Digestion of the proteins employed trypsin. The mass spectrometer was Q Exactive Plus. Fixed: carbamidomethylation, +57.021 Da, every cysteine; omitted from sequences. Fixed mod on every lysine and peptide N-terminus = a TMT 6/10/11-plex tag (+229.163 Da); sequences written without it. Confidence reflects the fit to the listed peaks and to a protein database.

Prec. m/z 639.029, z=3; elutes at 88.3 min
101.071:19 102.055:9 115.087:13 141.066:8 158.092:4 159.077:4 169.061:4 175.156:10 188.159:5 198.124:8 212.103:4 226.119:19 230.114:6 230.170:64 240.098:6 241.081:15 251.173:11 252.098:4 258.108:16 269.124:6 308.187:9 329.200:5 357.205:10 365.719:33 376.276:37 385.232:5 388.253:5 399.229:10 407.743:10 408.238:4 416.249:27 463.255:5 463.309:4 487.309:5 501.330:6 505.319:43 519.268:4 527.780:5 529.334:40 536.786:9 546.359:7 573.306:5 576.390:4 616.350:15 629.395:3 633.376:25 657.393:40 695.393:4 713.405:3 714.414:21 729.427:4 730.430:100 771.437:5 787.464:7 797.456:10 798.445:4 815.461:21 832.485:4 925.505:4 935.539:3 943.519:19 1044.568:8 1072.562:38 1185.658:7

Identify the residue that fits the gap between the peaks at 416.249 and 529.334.
A residue mass of 113.084, that of leucine or isoleucine (L/I), matches the observed gap of 113.085.

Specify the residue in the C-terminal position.
K = lysine.

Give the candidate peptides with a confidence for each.
WLQGTQELPQEK - near certain

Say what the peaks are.
immonium Q = 101.071; immonium E = 102.055; int GT-H2O = 141.066; int GT = 159.077; int PQ-CO = 198.124; int TQ-H2O = 212.103; int PQ = 226.119; int TQ = 230.114; tag ion = 230.170; int QE-H2O = 240.098; int QE = 258.108; y3-H2O^2 = 308.187; y4-NH3^2 = 357.205; y4^2 = 365.719; y1 = 376.276; a1 = 388.253; b1 = 416.249; y2-H2O = 487.309; y2 = 505.319; b2 = 529.334; y3-NH3 = 616.350; a3 = 629.395; y3 = 633.376; b3 = 657.393; y4-NH3 = 713.405; b4 = 714.414; y4 = 730.430; a5 = 787.464; b5-H2O = 797.456; b5 = 815.461; b6-H2O = 925.505; b6 = 943.519; a7 = 1044.568; b7 = 1072.562

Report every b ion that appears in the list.
b1, b2, b3, b4, b5, b6 and b7.

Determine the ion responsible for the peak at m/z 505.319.
Peak at m/z 505.319, assigned y2: the last 2 residues (EK), charge 1+.

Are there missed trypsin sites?
No missed cleavages.